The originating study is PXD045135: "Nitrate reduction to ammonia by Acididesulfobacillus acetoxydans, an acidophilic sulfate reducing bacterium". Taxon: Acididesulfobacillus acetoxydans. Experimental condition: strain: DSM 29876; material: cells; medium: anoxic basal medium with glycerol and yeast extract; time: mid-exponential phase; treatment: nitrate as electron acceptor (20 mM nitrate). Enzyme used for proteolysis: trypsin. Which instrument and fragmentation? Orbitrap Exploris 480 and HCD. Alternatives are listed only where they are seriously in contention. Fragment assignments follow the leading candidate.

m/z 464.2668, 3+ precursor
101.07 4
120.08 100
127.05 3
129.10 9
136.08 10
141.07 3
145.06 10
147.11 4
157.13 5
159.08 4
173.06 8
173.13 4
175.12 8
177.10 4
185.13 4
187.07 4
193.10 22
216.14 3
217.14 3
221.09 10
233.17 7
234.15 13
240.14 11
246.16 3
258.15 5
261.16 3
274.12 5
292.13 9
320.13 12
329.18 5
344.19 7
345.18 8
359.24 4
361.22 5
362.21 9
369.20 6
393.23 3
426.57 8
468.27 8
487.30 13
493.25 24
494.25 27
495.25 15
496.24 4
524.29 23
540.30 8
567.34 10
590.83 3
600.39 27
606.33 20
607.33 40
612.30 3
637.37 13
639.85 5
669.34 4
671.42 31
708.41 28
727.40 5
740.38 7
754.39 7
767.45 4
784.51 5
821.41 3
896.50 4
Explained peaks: {"175.12": "y1", "369.20": "y3", "468.27": "y4", "567.34": "y5", "767.45": "y7", "896.50": "y8", "590.83": "y12 2+", "426.57": "y13 3+", "606.33": "b7-H2O"}
Call: LPGGGIETVVVHGR (prob. 0.90)
PTMs: none
Calculated mass: 1389.7728 Da
Mass error: +4.1 ppm
Matched intensity: 10%
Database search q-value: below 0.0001
Taxon: Acididesulfobacillus acetoxydans
Probably mixed in: GSLALQIAR (2+, m/z 464.78): b2 145.06, y2 246.16, b3 258.15, b4 329.18, y3 359.24, y4 487.30, y5 600.39, y6 671.42, y7 784.51